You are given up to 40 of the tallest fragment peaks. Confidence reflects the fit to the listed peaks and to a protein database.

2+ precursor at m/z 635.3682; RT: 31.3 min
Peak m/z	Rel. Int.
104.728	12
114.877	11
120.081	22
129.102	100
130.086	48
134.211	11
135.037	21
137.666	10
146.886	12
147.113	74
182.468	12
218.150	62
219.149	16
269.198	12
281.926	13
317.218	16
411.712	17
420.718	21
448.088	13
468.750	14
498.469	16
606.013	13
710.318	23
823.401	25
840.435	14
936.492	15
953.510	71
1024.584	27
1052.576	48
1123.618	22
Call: QNAERQLLVAK (probable, 90%)
Modifications: none; Monoisotopic mass: 1268.7201 Da; Precursor error: +1.4 ppm; Intensity explained: 76%; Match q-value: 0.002; Protein match: Stromal interaction molecule 1 (Stim1, P70302)
Annotated peaks: 129.10 [y1-H2O]; 130.09 [y1-NH3]; 147.11 [y1]; 218.15 [y2]; 317.22 [y3]; 411.71 [b7-H2O²⁺]; 420.72 [b7²⁺]; 468.75 [b8-NH3²⁺]; 710.32 [b6-NH3]; 823.40 [b7-NH3]; 840.44 [b7]; 936.49 [b8-NH3]; 953.51 [b8]; 1024.58 [a9]; 1052.58 [b9]; 1123.62 [b10]

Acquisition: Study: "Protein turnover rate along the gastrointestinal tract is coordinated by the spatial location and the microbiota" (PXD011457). The biological source of the sample is Mus musculus. Epithelial cells were lysed in boiling SDS buffer, digested with LysC by FASP and fractionated by SAX into pH fractions. Mucus samples were prepared by FASP with guanidinium chloride. Analysis was by nanoLC-MS/MS on a Q Exactive. Experimental condition: fraction: SAX fraction pH 11. Precursor fragmentation: HCD.